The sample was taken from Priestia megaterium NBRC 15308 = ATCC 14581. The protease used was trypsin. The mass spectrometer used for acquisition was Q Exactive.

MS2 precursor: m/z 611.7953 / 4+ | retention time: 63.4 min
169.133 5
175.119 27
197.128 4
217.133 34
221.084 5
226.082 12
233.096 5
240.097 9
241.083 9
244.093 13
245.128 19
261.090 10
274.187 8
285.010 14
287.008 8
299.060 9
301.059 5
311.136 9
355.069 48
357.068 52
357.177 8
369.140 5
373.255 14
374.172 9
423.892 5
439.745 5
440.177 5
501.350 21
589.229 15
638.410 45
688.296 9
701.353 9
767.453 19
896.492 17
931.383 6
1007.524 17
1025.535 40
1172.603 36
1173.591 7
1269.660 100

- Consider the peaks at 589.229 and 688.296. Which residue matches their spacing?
  A difference of 99.067 is observed; it matches valine (V), residue mass 99.068.

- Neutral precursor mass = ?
  2443.152 Da; that is (m/z − 1.00728) times 4.

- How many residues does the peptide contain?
  Residue count: 20.

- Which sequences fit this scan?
    MEEQAVNELMPFEEEHKVVR: 99%

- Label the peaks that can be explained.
  y1 175.119, internal PF-CO 217.133, internal NE-H2O 226.082, a2 233.096, internal NE 244.093, internal PF 245.128, b2 261.090, y2 274.187, internal NEL 357.177, y3 373.255, internal ELM 374.172, y10³⁺ 423.892, y7-H2O²⁺ 439.745, y4 501.350, b5 589.229, y5 638.410, b6 688.296, y6 767.453, y7 896.492, b8 931.383, y8-H2O 1007.524, y8 1025.535, y9 1172.603, y10 1269.660

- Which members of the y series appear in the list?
  y1, y2, y3, y4, y5, y6, y7, y8, y9 and y10.

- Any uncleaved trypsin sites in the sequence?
  Yes; the enzyme missed 1, after K17.